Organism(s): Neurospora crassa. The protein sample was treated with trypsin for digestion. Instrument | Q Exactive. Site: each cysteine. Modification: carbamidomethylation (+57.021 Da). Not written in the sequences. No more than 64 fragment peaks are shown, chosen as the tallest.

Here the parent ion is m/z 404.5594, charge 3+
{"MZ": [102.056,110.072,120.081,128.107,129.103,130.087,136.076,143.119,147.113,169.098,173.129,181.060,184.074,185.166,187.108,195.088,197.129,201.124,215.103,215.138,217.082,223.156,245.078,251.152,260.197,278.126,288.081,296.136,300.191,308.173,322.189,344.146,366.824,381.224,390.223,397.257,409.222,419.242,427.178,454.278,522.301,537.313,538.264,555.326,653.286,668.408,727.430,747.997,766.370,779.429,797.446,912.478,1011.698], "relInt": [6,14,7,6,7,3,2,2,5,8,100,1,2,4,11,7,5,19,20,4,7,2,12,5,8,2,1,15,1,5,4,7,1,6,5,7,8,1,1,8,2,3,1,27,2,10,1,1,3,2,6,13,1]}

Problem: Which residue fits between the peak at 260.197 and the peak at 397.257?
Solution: The gap comes to 137.060. The residue that fits is histidine (H), residue mass 137.059.

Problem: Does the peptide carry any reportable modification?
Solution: No, nothing to report.

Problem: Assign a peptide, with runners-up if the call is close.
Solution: SLVDEITGHLK
Certainty: 99%

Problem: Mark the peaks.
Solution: a2 173.129, y5 555.326, int. VD 215.103, b2 201.124, int. TGH 296.136, imm(H) 110.072, y8 912.478, int. DE 245.078, int. VD-CO 187.108, y6 668.408, int. ITGH 409.222, y2 260.197, y4 454.278, y3 397.257, int. VDE 344.146, int. GH 195.088, int. DE-CO 217.082, y1-H2O 129.103, imm(E) 102.056, y7 797.446, y1 147.113, y7-H2O^2 390.223, int. HL 251.152, int. IT-H2O 197.129, int. GHL 308.173, int. IT 215.138, y1-NH3 130.087, y5-H2O 537.313, int. HL-CO 223.156, int. TGH-H2O 278.126, b3 300.191

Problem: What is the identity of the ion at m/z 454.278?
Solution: The ion at m/z 454.278 is y4, corresponding to the last 4 residues (GHLK), charge 1+.

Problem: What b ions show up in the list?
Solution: b2 and b3.

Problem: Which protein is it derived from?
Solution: peptidyl-tRNA hydrolase (NCU01501, F5HBQ5), residues 318 to 328.